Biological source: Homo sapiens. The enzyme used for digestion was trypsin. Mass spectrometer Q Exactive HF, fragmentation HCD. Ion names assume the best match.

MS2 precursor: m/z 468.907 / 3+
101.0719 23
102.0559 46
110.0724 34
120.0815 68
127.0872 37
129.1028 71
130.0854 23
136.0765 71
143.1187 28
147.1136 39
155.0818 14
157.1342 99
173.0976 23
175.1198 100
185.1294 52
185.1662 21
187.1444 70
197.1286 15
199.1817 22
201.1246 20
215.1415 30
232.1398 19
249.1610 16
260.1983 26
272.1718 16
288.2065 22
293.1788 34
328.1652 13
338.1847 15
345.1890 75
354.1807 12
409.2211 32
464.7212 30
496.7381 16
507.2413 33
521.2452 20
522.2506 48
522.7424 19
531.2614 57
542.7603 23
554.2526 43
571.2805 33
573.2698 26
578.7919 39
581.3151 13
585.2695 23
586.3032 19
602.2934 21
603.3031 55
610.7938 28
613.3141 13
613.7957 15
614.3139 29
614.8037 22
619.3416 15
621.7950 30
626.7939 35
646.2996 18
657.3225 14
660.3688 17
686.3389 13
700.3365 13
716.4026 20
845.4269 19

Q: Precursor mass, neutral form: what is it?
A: Computed: 1403.699 Da. Method: (m/z − 1.00728) × 3.

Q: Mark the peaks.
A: 175.1198 -> y1 +R; 338.1847 -> y2 +Y; 409.2211 -> y3 +A; 603.3031 -> y4 +H(cam); 845.4269 -> y6 +EI; 496.7381 -> y7 2+ +M(ox); 554.2526 -> y8 2+ +D; 610.7938 -> y9 2+ +L; 185.1294 -> b2 +LA; 522.2506 -> y8-CH4SO 2+; 578.7919 -> y9-CH4SO 2+; 157.1342 -> a2; 102.0559 -> imm(E); 110.0724 -> imm(H); 136.0765 -> imm(Y)

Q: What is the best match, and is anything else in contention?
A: LALDM(ox)EIH(cam)AYR
Reliability: 0.90